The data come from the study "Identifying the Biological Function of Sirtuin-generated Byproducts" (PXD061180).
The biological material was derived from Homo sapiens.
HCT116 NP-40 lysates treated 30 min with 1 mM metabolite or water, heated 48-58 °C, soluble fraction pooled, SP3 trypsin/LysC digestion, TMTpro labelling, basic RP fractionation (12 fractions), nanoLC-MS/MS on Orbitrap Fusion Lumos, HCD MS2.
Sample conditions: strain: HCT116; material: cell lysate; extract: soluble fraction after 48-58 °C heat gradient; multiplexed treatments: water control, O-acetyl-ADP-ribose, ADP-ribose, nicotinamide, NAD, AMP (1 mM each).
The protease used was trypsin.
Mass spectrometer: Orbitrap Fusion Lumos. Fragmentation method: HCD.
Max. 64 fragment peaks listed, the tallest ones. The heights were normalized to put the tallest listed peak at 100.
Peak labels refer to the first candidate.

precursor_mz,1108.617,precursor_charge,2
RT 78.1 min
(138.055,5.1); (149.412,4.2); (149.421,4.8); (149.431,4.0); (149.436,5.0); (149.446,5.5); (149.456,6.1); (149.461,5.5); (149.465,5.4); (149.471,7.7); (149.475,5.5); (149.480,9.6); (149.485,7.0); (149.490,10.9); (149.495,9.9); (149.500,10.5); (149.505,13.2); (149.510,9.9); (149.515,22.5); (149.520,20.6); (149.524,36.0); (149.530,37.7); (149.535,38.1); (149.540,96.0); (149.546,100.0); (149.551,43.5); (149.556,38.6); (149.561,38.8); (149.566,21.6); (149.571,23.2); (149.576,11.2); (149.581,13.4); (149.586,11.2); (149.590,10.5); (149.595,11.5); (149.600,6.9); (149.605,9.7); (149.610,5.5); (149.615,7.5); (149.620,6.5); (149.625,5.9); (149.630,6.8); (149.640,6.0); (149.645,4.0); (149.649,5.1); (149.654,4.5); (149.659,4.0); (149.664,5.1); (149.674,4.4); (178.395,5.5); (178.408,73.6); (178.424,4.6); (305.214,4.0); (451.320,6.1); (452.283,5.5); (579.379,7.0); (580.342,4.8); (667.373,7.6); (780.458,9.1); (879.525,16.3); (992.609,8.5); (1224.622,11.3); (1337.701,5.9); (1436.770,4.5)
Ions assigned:
whole tag: 305.21
y1+: 451.32
b1+: 452.28
y2+: 579.38
b2+: 580.34
b3+: 667.37
b4+: 780.46
b5+: 879.53
b6+: 992.61
y8+: 1224.62
y9+: 1337.70
y10+: 1436.77
Rank 1: [TMTpro]-FQSIVIGC[Carbamidomethyl]ALEDQK[TMTpro]
Assignment confidence: 90%
Modifications: a TMTpro tag on the N-terminus, carbamidomethylation on C8 and a TMTpro tag on K14
Monoisotopic mass: 2215.2168 Da
Matched intensity: 9%
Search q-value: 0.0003
Protein: BAG family molecular chaperone regulator 2 (BAG2, O95816)
Protein positions: 155-168
Protein's organism: Homo sapiens
Residues whose order the peaks leave open: G7-D12